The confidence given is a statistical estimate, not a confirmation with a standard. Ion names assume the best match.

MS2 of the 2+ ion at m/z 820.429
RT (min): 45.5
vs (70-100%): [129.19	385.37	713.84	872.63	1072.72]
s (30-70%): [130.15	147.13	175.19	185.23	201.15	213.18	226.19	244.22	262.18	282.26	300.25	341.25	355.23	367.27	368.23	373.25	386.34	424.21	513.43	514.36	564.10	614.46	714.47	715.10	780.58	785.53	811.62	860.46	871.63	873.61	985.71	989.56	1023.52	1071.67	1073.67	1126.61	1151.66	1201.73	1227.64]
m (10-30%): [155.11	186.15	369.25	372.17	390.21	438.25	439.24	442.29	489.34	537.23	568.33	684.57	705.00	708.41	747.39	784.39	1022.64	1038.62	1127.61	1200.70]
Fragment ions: 147.13 y1 +K, 262.18 y2 +D, 390.21 y3 +Q, 489.34 y4 +V, 747.39 y6 +EE, 860.46 y7 +L, 989.56 y8 +E, 1126.61 y9 +H, 564.10 y9++, 1227.64 y10 +T, 614.46 y10++, 714.47 y12++ +SL, 213.18 b2 +VI, 300.25 b3 +S, 514.36 b5 +LT, 780.58 b7 +HE, 1022.64 b9 +LE, 1151.66 b10 +E, 129.19 y1-H2O, 372.17 y3-H2O, 282.26 b3-H2O, 185.23 a2, 385.37 a4, 811.62 precursor-H2O++, 1127.61 y9 M+1
Sequence: VISLTHELEEVQDK, probability 99%
Mods: none
Chemical formula: C71H118N18O26
Calculated mass: 1638.8465 Da
Protein: Uncharacterized protein (A0A913XA20)
Position in protein: 1481-1494
Organism: Exaiptasia diaphana
Measured neutral mass: 1638.843 Da

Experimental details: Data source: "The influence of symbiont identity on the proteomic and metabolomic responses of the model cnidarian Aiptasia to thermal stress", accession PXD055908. Source organism: Exaiptasia diaphana. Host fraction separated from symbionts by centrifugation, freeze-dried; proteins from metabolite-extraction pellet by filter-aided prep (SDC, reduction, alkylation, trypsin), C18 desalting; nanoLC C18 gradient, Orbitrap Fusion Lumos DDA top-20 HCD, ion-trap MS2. Recorded for this sample: material: host tissue fraction (symbionts removed). The digest was prepared with trypsin. Peptides were fragmented with HCD and the spectra were recorded on Orbitrap Fusion Lumos. Low-resolution MS/MS; allow 0.5 m/z on fragment masses.